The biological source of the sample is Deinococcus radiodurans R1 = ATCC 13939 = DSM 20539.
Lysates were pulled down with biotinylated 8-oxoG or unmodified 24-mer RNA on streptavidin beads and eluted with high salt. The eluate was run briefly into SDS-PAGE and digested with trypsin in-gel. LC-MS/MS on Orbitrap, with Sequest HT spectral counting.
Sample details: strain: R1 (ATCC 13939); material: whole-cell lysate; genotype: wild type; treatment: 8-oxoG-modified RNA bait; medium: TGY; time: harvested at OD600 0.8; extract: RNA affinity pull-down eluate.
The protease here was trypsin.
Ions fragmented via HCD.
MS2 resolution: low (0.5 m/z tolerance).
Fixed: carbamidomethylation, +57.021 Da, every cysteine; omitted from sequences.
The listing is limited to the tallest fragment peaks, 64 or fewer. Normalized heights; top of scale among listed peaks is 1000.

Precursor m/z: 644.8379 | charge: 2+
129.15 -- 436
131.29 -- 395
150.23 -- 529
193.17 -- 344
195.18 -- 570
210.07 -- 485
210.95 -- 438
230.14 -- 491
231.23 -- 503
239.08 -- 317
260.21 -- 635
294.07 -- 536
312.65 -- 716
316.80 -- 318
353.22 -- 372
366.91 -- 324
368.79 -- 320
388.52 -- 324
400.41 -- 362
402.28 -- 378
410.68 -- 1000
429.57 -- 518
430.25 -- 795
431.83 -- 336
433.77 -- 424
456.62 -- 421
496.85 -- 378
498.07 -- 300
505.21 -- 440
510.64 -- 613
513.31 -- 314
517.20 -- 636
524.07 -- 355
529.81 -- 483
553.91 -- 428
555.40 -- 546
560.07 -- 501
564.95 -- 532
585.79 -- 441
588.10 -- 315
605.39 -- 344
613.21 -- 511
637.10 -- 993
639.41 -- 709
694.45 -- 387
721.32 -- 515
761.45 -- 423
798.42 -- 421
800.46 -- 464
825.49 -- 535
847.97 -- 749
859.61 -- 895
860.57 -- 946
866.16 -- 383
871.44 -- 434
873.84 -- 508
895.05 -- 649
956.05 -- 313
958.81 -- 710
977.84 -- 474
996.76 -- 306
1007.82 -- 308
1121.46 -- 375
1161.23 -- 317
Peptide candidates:
  KTTVTGIEM(ox)HR [very likely, 90%]
Formula: C53H93N17O18S; Theoretical neutral mass: 1287.6605 Da; Precursor mass error: +0.6 ppm; Share of listed intensity explained: 7%; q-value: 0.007; Protein match: Elongation factor Tu (tufA, Q9R342); Protein's organism: Deinococcus radiodurans
Marked peaks:
129.15 -- 436 [none]
131.29 -- 395 [none]
150.23 -- 529 [none]
193.17 -- 344 [none]
195.18 -- 570 [none]
210.07 -- 485 [none]
210.95 -- 438 [none]
230.14 -- 491 [none]
231.23 -- 503 [none]
239.08 -- 317 [none]
260.21 -- 635 [none]
294.07 -- 536 [none]
312.65 -- 716 [none]
316.80 -- 318 [none]
353.22 -- 372 [none]
366.91 -- 324 [none]
368.79 -- 320 [none]
388.52 -- 324 [none]
400.41 -- 362 [none]
402.28 -- 378 [none]
410.68 -- 1000 [none]
429.57 -- 518 [none]
430.25 -- 795 [none]
431.83 -- 336 [none]
433.77 -- 424 [none]
456.62 -- 421 [none]
496.85 -- 378 [none]
498.07 -- 300 [none]
505.21 -- 440 [none]
510.64 -- 613 [none]
513.31 -- 314 [none]
517.20 -- 636 [none]
524.07 -- 355 [none]
529.81 -- 483 [none]
553.91 -- 428 [none]
555.40 -- 546 [none]
560.07 -- 501 [none]
564.95 -- 532 [none]
585.79 -- 441 [none]
588.10 -- 315 [none]
605.39 -- 344 [none]
613.21 -- 511 [none]
637.10 -- 993 [none]
639.41 -- 709 [none]
694.45 -- 387 [none]
721.32 -- 515 [none]
761.45 -- 423 [none]
798.42 -- 421 [none]
800.46 -- 464 [none]
825.49 -- 535 [none]
847.97 -- 749 [none]
859.61 -- 895 [y7+]
860.57 -- 946 [none]
866.16 -- 383 [none]
871.44 -- 434 [none]
873.84 -- 508 [none]
895.05 -- 649 [none]
956.05 -- 313 [none]
958.81 -- 710 [y8+]
977.84 -- 474 [b9+]
996.76 -- 306 [none]
1007.82 -- 308 [none]
1121.46 -- 375 [none]
1161.23 -- 317 [none]